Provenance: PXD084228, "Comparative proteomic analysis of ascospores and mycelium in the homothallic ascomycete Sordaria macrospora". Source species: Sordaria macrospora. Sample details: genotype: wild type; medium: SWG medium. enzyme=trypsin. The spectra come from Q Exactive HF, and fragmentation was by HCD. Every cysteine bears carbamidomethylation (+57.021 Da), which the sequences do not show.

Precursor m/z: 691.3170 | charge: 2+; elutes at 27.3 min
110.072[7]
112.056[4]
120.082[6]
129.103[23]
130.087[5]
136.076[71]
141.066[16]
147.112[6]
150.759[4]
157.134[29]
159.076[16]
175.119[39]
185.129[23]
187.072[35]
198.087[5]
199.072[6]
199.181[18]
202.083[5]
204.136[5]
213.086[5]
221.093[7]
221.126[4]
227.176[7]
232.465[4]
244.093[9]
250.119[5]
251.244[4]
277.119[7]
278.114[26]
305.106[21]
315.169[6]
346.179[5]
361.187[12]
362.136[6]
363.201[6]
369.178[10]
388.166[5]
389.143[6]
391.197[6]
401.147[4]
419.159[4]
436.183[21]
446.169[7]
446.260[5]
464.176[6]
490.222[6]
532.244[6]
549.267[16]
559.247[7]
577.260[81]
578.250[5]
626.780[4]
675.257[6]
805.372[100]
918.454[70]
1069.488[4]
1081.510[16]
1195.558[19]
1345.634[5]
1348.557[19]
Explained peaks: 136.08 immonium Y, 159.08 a2, 175.12 y1, 187.07 b2, 199.18 int(LL-CO), 221.09 int(GY), 227.18 int(LL), 244.09 b3, 278.11 int(GGY), 361.19 y3, 391.20 int(GGYL), 436.18 a5, 446.17 b5-H2O, 464.18 b5, 490.22 y4, 549.27 a6, 559.25 b6-H2O, 577.26 b6, 675.26 y6-NH3, 805.37 b8, 918.45 y8, 1081.51 y9, 1195.56 y11
Likeliest peptide: GEGGYLLN[Deamidated]SEGER - high
Chemical formula: C57H88N16O24
Mass error: +2.7 ppm
Cleavages seen: 9 of 12
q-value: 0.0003
Source protein: Succinate dehydrogenase [ubiquinone] flavoprotein subunit, mitochondrial (SMACR_01605, A0A8S9A099)
Measured neutral mass: 1380.619 Da
Stretches of unproven order: G1-E2, L7-N8, G11-E12